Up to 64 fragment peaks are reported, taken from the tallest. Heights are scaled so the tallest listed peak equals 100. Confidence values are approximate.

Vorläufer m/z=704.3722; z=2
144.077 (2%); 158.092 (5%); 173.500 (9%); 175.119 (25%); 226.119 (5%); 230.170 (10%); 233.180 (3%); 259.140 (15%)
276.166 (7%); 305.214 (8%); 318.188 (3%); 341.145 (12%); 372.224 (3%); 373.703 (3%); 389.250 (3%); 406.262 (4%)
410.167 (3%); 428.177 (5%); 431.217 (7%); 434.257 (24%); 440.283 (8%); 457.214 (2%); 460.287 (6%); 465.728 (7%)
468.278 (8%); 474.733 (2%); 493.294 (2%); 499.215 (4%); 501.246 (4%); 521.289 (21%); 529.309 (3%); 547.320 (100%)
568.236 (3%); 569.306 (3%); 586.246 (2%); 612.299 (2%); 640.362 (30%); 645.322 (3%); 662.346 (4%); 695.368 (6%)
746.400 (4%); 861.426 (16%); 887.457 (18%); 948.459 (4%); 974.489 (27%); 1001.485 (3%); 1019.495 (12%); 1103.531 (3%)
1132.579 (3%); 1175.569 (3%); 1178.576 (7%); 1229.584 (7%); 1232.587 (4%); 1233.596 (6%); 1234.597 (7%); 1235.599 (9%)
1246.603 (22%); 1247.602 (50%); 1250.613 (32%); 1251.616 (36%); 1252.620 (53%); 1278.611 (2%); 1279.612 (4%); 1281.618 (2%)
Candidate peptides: {"[+304.2071]-ESPQDSAITR": "near certain"}
PTMs: a TMTpro tag on the N-terminus; Explained intensity: 50%; Bonds covered: 8 of 9
Labelled peaks:
y_1-NH3: 158.092
y_1: 175.119
internal-PQ: 226.119
y_2-NH3: 259.140
y_2: 276.166
intact tag: 305.214
internal-PQD: 341.145
y_3-NH3: 372.224
y_3: 389.250
a_1: 406.262
internal-SPQD: 428.177
b_1: 434.257
y_4: 460.287
a_2: 493.294
internal-PQDSA: 499.215
b_2: 521.289
y_5-H2O: 529.309
y_5: 547.320
internal-PQDSAI: 612.299
y_6-NH3: 645.322
y_6: 662.346
parent-H2O++: 695.368
b_4: 746.400
b_5: 861.426
y_8: 887.457
b_6: 948.459
y_9: 974.489
b_7-H2O: 1001.485
b_7: 1019.495
b_8: 1132.579

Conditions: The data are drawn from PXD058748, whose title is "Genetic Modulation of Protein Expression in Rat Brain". The sample was taken from Rattus norvegicus. Sample conditions: material: whole brain. Protease: trypsin. The instrument was Orbitrap Fusion, and the fragmentation method was HCD.